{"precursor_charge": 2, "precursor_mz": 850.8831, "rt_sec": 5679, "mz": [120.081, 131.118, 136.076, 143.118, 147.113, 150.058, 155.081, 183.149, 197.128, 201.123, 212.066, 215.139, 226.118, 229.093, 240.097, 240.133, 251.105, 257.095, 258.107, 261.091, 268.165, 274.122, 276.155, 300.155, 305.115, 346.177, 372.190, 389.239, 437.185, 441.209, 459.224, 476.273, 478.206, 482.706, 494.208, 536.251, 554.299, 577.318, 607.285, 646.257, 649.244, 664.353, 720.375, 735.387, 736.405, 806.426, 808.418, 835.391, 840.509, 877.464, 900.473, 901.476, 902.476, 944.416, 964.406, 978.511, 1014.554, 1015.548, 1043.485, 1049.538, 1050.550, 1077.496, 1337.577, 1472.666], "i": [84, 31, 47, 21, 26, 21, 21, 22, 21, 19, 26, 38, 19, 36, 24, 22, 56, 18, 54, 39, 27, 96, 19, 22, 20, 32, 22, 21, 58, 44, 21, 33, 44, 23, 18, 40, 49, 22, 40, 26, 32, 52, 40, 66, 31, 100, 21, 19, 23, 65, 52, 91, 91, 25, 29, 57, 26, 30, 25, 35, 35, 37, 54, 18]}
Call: NNSNDIVNAIMELTM with a sodium ion in place of a proton (+21.982 Da); the site is not settled
Reliability: 40%
What each peak is: y1 150.06 | y2 251.11 | y5 646.26 | y8 944.42 | y9 1043.49 | y13 1472.67 | b2 229.09 | b12 1337.58 | y3-H2O 346.18 | b2-NH3 212.07

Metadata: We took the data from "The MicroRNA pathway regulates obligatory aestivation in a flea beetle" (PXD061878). The sample comes from Psylliodes chrysocephalus. Experimental condition: material: whole body, adult females (pool of 4). Proteolysis was carried out with trypsin. Data were collected with HCD fragmentation on Q Exactive.